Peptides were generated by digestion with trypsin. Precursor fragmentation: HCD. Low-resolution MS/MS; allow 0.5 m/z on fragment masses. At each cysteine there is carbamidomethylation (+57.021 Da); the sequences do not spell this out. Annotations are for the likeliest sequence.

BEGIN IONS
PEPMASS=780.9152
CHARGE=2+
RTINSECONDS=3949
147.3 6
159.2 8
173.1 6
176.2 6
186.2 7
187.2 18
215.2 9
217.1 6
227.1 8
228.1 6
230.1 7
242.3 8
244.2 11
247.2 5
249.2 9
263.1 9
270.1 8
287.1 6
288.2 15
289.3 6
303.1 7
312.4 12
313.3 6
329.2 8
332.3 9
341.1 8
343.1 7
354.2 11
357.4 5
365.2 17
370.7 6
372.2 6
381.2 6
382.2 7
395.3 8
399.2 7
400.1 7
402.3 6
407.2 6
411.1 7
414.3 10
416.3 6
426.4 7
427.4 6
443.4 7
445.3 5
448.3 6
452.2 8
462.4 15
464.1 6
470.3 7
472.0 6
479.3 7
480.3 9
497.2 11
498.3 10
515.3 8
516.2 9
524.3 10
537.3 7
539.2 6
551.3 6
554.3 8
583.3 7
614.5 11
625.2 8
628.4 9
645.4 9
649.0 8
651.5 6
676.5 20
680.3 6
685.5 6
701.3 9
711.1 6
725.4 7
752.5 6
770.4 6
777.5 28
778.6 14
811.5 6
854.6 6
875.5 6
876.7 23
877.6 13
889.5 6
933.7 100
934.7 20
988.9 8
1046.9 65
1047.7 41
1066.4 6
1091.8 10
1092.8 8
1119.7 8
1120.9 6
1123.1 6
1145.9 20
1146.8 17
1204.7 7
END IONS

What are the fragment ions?
462.4 y4
676.5 y6
777.5 y7
876.7 y8
933.7 y9
1046.9 y10
1145.9 y11
187.2 b2
288.2 b3
416.3 b4
628.4 b6
685.5 b7
445.3 y4-NH3
399.2 b4-NH3
159.2 a2
778.6 y7 M+1
877.6 y8 M+1
934.7 y9 M+1
1047.7 y10 M+1
1146.8 y11 M+1

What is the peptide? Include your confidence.
GETQVLGVTTLGTER (99%)

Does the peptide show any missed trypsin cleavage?
It has none.